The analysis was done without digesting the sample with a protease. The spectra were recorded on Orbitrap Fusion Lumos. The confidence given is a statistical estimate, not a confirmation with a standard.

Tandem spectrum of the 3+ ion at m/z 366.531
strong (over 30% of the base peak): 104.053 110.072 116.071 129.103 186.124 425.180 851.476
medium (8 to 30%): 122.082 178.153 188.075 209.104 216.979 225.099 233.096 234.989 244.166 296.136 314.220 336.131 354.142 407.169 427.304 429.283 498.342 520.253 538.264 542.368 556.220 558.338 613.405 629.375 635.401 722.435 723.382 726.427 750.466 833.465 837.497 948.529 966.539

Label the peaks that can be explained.
imm M	104.053
imm H	110.072
y1	116.071
a2	233.096
y2	244.166
internal-SHA	296.136
internal-GKK	314.220
internal-ESH-18	336.131
internal-ESH	354.142
internal-ESHA	425.180
internal-IGKK	427.304
y4	429.283
y5	542.368
b5	556.220
y6	613.405
y7	750.466
y8	837.497
y9-18	948.529
y9	966.539

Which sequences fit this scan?
#1 MESHAIGKKP | 99%

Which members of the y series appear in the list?
y1, y2, y4, y5, y6, y7, y8 and y9.